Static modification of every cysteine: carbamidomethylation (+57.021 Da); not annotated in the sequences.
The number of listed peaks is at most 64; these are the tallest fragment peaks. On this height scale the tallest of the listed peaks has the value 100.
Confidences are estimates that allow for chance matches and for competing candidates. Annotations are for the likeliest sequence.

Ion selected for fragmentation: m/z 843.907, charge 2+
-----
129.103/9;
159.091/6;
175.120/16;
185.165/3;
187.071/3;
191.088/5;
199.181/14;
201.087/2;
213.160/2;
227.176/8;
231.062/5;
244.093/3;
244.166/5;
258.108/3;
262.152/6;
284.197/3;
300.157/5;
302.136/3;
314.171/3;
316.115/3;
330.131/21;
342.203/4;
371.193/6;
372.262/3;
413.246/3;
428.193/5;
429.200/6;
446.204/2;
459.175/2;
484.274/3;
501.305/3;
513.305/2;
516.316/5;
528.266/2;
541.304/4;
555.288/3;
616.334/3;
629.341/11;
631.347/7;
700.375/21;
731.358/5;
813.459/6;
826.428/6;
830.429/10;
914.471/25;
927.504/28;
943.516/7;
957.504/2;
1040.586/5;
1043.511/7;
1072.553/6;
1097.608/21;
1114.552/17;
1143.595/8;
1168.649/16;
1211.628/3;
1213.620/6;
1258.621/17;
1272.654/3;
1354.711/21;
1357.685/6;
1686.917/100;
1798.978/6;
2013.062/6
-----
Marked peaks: y(1)-H2O (129.103); b(2) (231.062); y(2) (244.166); a(3) (302.136); internal DVV (314.171); internal DAE (316.115); b(3) (330.131); internal EIV (342.203); y(3) (372.262); b(4) (429.200); internal VDDE (459.175); y(4)-NH3 (484.274); y(4) (501.305); y(9)-NH3++ (528.266); y(5) (616.334); y(6) (731.358); y(7) (830.429); y(8) (943.516); y(9) (1072.553); y(10) (1143.595); y(11) (1258.621); y(12) (1357.685)
Interpretation: DDVVDAEIVDDEKPK [0.99]
Modifications: none | Formula: C71H115N17O30 | Calculated mass: 1685.7996 Da | Backbone bonds with an ion: 12 of 14 | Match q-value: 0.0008 | Organism: Streptomyces rimosus | Residues whose order the peaks leave open: P14-K15

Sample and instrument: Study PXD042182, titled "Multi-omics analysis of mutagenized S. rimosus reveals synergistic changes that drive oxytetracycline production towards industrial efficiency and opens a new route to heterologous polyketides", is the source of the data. Material from Streptomyces rimosus subsp. rimosus was analysed. Peptides were generated by digestion with trypsin. Instrument of acquisition: Q Exactive HF. Fragment m/z values are singly charged equivalents where a charge could be assigned, and as recorded otherwise.